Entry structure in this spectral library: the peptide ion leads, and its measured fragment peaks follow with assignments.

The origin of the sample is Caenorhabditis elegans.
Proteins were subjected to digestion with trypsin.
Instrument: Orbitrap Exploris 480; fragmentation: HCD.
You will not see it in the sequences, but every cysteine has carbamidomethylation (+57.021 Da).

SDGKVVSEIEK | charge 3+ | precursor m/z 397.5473
120.080 17
129.102 100 y1-H2O
130.064 5
130.086 23 y1-NH3
131.081 11
136.075 20
147.112 41 y1
157.060 47
169.097 7
175.070 30 a2
175.118 31
186.123 30
189.086 7
197.128 6
203.065 21 b2
207.112 10
215.138 27
217.081 10
240.134 9
243.133 12
258.143 23 y2-H2O
267.181 8
268.137 6
272.170 9
276.154 22 y2
278.135 13
279.666 11
283.138 7
285.190 9 int(GKV)
294.181 14
301.150 5 int(DGK)
330.808 6
347.165 20
352.472 6
353.816 5
356.263 7
359.816 12
370.171 6 b4-H2O
388.183 9 b4
389.247 15
400.215 8 int(DGKV)
412.151 6
418.204 10
421.158 7
466.272 8 y8++
469.238 11 b5-H2O
487.246 18 b5
494.784 14 y9++
500.271 7 y4-H2O
504.269 5
518.278 9 y4
534.253 11
551.278 16
552.294 15 y10++
555.268 6
561.320 7
583.253 6
586.314 6 b6
605.310 48 y5
622.356 6
662.312 8
680.320 30
704.381 30 y6
803.447 38 y7
Probability: 99%

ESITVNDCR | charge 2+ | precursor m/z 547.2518
120.080 5
129.102 13
136.075 5
158.093 3 y1-NH3
159.076 3
169.096 4
171.076 7
173.127 24 int(SI-CO)
175.118 15 y1
181.060 6
183.112 3 int(SI-H2O)
185.165 8
187.144 9 int(IT-CO)
189.086 14 a2
197.128 6 int(IT-H2O)
199.070 20 b2-H2O
201.123 12 int(SI)
209.139 4
215.138 8 int(IT)
217.081 18 b2
228.097 3
233.095 4
284.159 11
294.144 5
298.097 6
303.214 4
312.154 15 b3-H2O
318.121 4 y2-NH3
335.148 50 y2
395.191 29
412.229 12
413.200 23 b4-H2O
431.212 3 b4
450.177 7 y3
464.194 6
472.707 3
473.196 3
476.227 22
494.260 5
538.260 4
564.216 75 y4
589.341 4
663.283 58 y5
704.336 4
718.363 3
720.310 3
724.309 4
733.403 5
746.328 4 y6-H2O
747.306 4 y6-NH3
755.376 4
764.332 100 y6
796.467 9
819.364 5
825.378 4
832.402 7
877.415 18 y7
879.402 4
880.395 4
891.464 5
892.476 6
964.442 6 y8
978.499 5
979.495 7
Probability: 99%

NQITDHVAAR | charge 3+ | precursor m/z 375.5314
120.080 10
129.102 21
130.086 10
132.076 27
136.075 13
143.081 4 int(AA)
147.112 15
161.091 7
175.119 14 y1
181.060 5
184.071 7
185.164 5
187.143 7 int(IT-CO)
189.086 6
197.127 8 int(IT-H2O)
209.055 8
215.137 6 int(IT)
219.146 4
225.098 4 b2-H2O
226.081 14 b2-NH3
229.128 4 y2-NH3
243.107 12 b2
246.155 7 y2
252.131 6
277.117 10
277.163 47 y5++
280.129 7
294.143 7
298.159 11
310.175 9
314.805 4
317.192 47 y3
325.671 5 y6-H2O++
331.512 5
334.675 22 y6++
338.830 8
340.149 5
343.163 4
344.500 9
349.173 4
350.177 4
354.141 8 int(TDH)
361.185 6
363.184 5
363.852 8
364.183 9
385.199 100 y7++
390.188 5
416.260 35 y4
441.740 29 y8++
442.754 12
446.734 9
447.230 4
467.219 4 b9-NH3++
480.222 6
496.764 5 y9-H2O++
497.262 15 y9-NH3++
497.756 7
537.228 6
553.319 17 y5
561.300 11
649.316 34
668.344 15 y6
769.389 16 y7
Probability: 99%